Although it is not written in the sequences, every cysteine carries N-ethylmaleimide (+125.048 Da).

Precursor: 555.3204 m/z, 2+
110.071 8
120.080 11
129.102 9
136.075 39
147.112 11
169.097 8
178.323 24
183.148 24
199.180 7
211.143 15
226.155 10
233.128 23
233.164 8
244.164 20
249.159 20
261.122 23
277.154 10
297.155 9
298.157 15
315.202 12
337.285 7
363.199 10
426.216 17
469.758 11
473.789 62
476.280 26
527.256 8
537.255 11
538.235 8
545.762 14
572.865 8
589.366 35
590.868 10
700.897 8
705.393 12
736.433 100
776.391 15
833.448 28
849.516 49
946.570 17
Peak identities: 363.199 -> y3+ +STR | 476.280 -> y4+ +L | 589.366 -> y5+ +I | 736.433 -> y6+ +F | 849.516 -> y7+ +I | 946.570 -> y8+ +P | 473.789 -> y8++ | 261.122 -> b2+ +YP | 233.128 -> a2+ | 183.148 -> PI-CO internal | 211.143 -> PI internal | 120.080 -> imm F | 136.075 -> imm Y
Rank 1: YPIFILSTR (confident)
PTMs: none
Chemical formula: C54H84N12O13
Precursor error: -1.7 ppm
Order taken from the database: S7-R9

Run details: Species listed for the study: Yarrowia lipolytica and Rhodotorula toruloides. Conditions of this sample: strain: IFO0880; material: cells; method: label-free data-dependent acquisition, Orbitrap Fusion Lumos. Protein cleavage by trypsin. Frag. method: HCD.